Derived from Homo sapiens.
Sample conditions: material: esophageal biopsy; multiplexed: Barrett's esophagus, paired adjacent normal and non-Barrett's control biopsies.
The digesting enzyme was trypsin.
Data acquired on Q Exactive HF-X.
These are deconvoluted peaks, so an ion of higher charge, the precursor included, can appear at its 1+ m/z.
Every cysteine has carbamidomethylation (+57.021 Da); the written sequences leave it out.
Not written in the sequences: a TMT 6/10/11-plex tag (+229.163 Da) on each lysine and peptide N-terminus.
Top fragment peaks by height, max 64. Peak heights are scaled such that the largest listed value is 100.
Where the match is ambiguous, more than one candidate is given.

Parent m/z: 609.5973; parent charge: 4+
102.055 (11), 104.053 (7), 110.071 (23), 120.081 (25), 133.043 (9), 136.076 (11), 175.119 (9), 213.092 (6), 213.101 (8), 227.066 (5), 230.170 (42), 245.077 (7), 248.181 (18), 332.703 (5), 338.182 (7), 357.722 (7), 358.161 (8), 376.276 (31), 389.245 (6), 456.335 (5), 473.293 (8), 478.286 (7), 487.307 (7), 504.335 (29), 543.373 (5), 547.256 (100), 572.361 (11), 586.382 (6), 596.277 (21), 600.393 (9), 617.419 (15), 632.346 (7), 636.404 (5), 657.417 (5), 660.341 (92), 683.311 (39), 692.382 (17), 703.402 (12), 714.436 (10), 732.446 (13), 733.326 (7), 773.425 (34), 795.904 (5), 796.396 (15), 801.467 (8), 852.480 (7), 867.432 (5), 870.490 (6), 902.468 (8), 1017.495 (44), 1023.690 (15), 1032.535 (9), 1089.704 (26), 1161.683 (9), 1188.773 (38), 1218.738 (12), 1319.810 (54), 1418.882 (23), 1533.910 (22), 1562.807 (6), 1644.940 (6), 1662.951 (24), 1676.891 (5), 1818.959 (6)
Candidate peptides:
1. DSDIIEDVMVKDLQK	99%
Chemical formula: C98[13C]12H186N21[15N]3O34S
Theoretical neutral mass: 2434.3598 Da
Error: +0.1 ppm
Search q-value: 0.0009
Measured neutral mass: 2434.360 Da
Ion assignments: 102.055 [immonium E], 104.053 [immonium M], 227.066 [internal ED-H2O], 230.170 [whole tag], 245.077 [internal ED], 357.722 [y4-H2O^2], 358.161 [internal IED], 376.276 [y1], 473.293 [internal KD], 487.307 [y2-NH3], 504.335 [y2], 547.256 [b3], 572.361 [internal VKD], 586.382 [y6-NH3^2], 600.393 [y3-NH3], 617.419 [y3], 632.346 [a4], 660.341 [b4], 703.402 [internal MVKD], 714.436 [y4-H2O], 732.446 [y4], 773.425 [b5], 902.468 [b6], 1017.495 [b7], 1089.704 [y5], 1188.773 [y6], 1319.810 [y7], 1418.882 [y8], 1533.910 [y9], 1644.940 [y10-H2O], 1662.951 [y10], 1818.959 [b12]